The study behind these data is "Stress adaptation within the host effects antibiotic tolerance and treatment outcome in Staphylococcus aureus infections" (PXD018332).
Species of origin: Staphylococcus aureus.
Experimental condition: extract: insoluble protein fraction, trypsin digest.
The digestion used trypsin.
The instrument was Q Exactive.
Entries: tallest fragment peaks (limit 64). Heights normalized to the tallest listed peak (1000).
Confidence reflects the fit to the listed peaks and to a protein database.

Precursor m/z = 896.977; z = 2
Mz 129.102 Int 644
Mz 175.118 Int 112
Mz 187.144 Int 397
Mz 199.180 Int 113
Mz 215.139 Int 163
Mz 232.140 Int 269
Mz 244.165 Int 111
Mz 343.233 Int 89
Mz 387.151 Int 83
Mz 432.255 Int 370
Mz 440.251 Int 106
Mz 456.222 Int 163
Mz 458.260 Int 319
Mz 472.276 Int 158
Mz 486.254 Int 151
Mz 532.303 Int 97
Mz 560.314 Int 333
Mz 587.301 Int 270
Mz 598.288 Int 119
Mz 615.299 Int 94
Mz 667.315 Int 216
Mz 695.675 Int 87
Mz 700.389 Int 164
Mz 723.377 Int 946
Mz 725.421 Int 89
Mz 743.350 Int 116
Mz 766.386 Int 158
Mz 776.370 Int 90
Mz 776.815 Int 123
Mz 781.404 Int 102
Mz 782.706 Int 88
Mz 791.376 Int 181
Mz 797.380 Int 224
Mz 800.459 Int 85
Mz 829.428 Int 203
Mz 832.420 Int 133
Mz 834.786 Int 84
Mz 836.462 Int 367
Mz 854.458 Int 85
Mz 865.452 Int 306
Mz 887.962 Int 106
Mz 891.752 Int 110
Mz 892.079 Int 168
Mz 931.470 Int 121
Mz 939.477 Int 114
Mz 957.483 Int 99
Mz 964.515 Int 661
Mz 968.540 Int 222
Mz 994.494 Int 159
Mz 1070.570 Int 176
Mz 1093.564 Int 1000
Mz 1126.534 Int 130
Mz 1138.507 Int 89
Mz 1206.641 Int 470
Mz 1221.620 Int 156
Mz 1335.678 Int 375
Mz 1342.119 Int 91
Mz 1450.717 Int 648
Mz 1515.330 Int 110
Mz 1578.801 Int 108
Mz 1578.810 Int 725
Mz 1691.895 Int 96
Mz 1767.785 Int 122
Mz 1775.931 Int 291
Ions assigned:
175.118,y1 +R
232.140,y2 +G
432.255,y4 +TV
560.314,y5 +Q
723.377,y6 +Y
836.462,y7 +I
964.515,y8 +Q
1093.564,y9 +E
1206.641,y10 +L
1335.678,y11 +E
1450.717,y12 +D
1578.810,y13 +K
1691.895,y14 +L
215.139,b2 +TL
343.233,b3 +K
458.260,b4 +D
587.301,b5 +E
700.389,b6 +L
829.428,b7 +E
957.483,b8 +Q
1070.570,b9 +I
781.404,b13^2
440.251,b4-H2O
939.477,b8-H2O
187.144,a2
887.962,prec-H2O^2
486.254,int LKDE
Match: TLKDELEQIYQTVGR
Conf.: 99%
Modified residues: none | Molecular formula: C78H129N21O27 | Matched intensity: 62% | From protein: Phosphoglucomutase (pgcA, Q99RE2)